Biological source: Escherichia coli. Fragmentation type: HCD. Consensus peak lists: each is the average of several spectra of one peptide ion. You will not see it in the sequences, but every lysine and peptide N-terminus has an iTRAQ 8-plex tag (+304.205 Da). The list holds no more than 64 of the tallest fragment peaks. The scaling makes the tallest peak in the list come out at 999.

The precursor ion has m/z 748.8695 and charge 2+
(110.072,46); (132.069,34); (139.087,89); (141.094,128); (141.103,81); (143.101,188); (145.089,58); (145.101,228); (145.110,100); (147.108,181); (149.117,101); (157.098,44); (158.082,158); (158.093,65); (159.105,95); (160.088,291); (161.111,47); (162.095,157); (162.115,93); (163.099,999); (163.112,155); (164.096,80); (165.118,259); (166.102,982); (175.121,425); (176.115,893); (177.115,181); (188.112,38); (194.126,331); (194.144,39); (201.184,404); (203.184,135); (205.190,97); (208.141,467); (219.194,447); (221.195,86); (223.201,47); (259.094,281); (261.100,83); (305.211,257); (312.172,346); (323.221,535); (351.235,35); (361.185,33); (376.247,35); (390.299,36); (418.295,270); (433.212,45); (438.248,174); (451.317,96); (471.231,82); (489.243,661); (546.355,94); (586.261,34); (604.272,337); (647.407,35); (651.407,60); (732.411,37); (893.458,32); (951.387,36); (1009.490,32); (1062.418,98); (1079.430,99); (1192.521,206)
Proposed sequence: IQTMDN[Deamidated]QADR [near certain]
Formula: C53[13C]7H101N18[15N]O23S
Intensity explained: 21%
Taxon: Escherichia coli
Peak identities:
(110.072,46) [?]; (132.069,34) [?]; (139.087,89) [?]; (141.094,128) [?]; (141.103,81) [?]; (143.101,188) [?]; (145.089,58) [?]; (145.101,228) [?]; (145.110,100) [?]; (147.108,181) [?]; (149.117,101) [?]; (157.098,44) [?]; (158.082,158) [?]; (158.093,65) [y1-NH3]; (159.105,95) [?]; (160.088,291) [?]; (161.111,47) [?]; (162.095,157) [?]; (162.115,93) [?]; (163.099,999) [?]; (163.112,155) [?]; (164.096,80) [?]; (165.118,259) [?]; (166.102,982) [?]; (175.121,425) [y1]; (176.115,893) [?]; (177.115,181) [?]; (188.112,38) [?]; (194.126,331) [?]; (194.144,39) [?]; (201.184,404) [?]; (203.184,135) [?]; (205.190,97) [?]; (208.141,467) [?]; (219.194,447) [?]; (221.195,86) [?]; (223.201,47) [?]; (259.094,281) [?]; (261.100,83) [?]; (305.211,257) [tag ion]; (312.172,346) [?]; (323.221,535) [?]; (351.235,35) [?]; (361.185,33) [y3]; (376.247,35) [?]; (390.299,36) [a1]; (418.295,270) [b1]; (433.212,45) [?]; (438.248,174) [?]; (451.317,96) [?]; (471.231,82) [y4-H2O]; (489.243,661) [y4]; (546.355,94) [b2]; (586.261,34) [y5-H2O]; (604.272,337) [y5]; (647.407,35) [b3]; (651.407,60) [?]; (732.411,37) [?]; (893.458,32) [b5]; (951.387,36) [y8]; (1009.490,32) [?]; (1062.418,98) [y9-NH3]; (1079.430,99) [y9]; (1192.521,206) [?]